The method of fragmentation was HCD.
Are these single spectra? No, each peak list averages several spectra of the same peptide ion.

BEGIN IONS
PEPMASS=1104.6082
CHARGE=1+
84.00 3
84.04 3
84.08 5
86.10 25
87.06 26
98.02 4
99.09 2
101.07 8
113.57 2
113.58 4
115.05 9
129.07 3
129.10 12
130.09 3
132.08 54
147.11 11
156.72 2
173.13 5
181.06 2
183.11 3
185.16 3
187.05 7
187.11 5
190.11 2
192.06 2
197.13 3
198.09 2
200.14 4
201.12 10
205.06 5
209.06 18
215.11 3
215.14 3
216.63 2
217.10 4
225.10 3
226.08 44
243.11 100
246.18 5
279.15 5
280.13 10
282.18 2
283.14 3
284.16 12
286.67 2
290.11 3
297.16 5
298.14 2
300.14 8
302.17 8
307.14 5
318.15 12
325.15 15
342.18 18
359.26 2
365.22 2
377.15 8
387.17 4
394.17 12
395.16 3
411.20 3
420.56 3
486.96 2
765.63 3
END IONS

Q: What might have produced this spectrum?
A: NQVSLTCLVK
Reliability: almost certain
Other contenders: -

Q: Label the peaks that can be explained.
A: imm Q-NH3 (84.04); imm K-NH3 (84.08); imm L/I (86.10); a1 (87.06); imm Q (101.07); y1-H2O (129.10); y1 (147.11); a2 (215.11); b2 (243.11); y2 (246.18); internal SLT-H2O (284.16); internal LTC-H2O (300.14); internal SLT (302.17); internal LTC (318.15); b3 (342.18); y3 (359.26)